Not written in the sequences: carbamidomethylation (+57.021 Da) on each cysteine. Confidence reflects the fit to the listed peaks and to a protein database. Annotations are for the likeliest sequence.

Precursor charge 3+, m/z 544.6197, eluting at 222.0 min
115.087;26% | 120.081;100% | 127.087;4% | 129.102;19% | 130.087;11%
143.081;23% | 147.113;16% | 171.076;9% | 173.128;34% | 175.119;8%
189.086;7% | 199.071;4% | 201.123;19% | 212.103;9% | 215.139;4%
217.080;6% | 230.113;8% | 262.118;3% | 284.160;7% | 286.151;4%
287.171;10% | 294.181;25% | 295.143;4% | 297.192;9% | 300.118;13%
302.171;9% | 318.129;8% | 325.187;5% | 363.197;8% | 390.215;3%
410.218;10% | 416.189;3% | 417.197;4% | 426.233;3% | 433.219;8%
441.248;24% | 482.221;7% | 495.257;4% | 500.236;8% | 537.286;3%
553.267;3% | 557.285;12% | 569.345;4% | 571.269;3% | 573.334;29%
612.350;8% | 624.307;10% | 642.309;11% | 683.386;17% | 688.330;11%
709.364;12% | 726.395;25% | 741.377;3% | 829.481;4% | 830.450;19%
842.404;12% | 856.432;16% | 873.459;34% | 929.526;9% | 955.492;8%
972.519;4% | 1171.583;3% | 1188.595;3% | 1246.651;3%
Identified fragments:
- y1, 147.113
- y2, 294.181
- y3, 441.248
- y4, 612.350
- y5, 726.395
- y6, 873.459
- y7, 972.519
- y9, 1188.595
- b2, 143.081
- b3, 230.113
- y1-H2O, 129.102
- y1-NH3, 130.087
- y5-NH3, 709.364
- y6-NH3, 856.432
- y7-NH3, 955.492
- y9-NH3, 1171.583
- b3-H2O, 212.103
- b4-H2O, 325.187
- b5-H2O, 426.233
- b7-H2O, 642.309
- b8-H2O, 741.377
- a2, 115.087
- int TS-H2O, 171.076
- int SI-CO, 173.128
- int TS, 189.086
- int SE-H2O, 199.071
- int SI, 201.123
- int IT, 215.139
- int SE, 217.080
- int FN, 262.118
- int SIT-H2O, 284.160
- int NK[+43.0058], 286.151
- int FF, 295.143
- int TSE-H2O, 300.118
- int SIT, 302.171
- int TSE, 318.129
- int TSEV, 417.197
- int FNK[+43.0058], 433.219
- immonium F, 120.081
Call: AASITSEVFNK[+43.0058]FFK
Chance of being right: 99%
Runners-up: -
Mods: carbamylation on K11
Chemical formula: C76H114N18O22
Calculated mass: 1630.8355 Da
Mass error: +1.1 ppm
Cleavages seen: 10 of 13
Taxon: Homo sapiens
Neutral mass: 1630.837 Da
Stretches of unproven order: I4-T5, S6-E7

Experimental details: The sample under study is from Homo sapiens. The sample: strain: LoVo. Protein cleavage by trypsin. Peptides were fragmented with HCD.